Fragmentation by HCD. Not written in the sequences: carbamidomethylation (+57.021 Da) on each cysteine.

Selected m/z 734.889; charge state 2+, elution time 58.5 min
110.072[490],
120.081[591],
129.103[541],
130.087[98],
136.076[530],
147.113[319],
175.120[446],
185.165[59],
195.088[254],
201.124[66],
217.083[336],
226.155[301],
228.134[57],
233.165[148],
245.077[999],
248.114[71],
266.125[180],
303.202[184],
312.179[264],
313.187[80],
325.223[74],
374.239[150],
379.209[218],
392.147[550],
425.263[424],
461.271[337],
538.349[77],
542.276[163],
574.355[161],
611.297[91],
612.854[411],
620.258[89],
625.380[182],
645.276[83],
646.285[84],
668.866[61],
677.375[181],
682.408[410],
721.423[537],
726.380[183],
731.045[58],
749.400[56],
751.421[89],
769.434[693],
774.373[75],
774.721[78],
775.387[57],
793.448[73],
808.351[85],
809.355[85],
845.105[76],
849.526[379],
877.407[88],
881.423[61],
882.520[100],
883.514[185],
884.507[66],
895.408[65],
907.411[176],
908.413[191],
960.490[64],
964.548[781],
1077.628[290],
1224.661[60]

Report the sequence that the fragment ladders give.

Precursor neutral mass is 1467.763 Da (m/z 734.889, charge state 2+).

Reading from the C-terminal end, the y series starts at water plus a proton (19.018):
y1 147.113: +128.095 = K
y 303.202: +156.089 = a gap consistent with R, or G + V
y 374.239: +71.037 = A
y 461.271: +87.032 = S
y 574.355: +113.084 = L/I
y 721.423: +147.068 = F
y 849.526: +128.103 = K
y 964.548: +115.022 = D
y 1077.628: +113.080 = L/I
Final y -> MH+: 391.14 = a gap of unknown composition

b ions: N-terminus first, starting mass one proton (1.007):
b2 245.077: +244.070 = a gap consistent with D + E, or M(+15.99) + P
b3 392.147: +147.070 = F
b5 620.258: +228.111 = a gap consistent with D + L/I, or E + V, or M + P

Result: <gap 244.070>FLDKFLSA<gap 156.089>K, incomplete where a mass is shown. Mass does not tell L from I, so L stands for either.

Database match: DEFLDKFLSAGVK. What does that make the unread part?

DE accounts for the 244.070 gap (calc. 244.070).
GV accounts for the 156.089 gap (calc. 156.090).
Peptide mass: 1467.761 Da (calculated).

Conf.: confident, 99%
Peak identities: immonium F = 120.081, y_1-H2O = 129.103, y_1-NH3 = 130.087, y_1 = 147.113, internal LS = 201.124, a_2 = 217.083, internal AGV = 228.134, b_2 = 245.077, y_3 = 303.202, y_4 = 374.239, b_3 = 392.147, y_8++ = 425.263, y_5 = 461.271, y_6 = 574.355, y_11++ = 612.854, b_5 = 620.258, y_12-NH3++ = 668.866, y_12++ = 677.375, y_7 = 721.423, prec-NH3++ = 726.380, y_8 = 849.526, b_7-H2O = 877.407, y_9 = 964.548, y_10 = 1077.628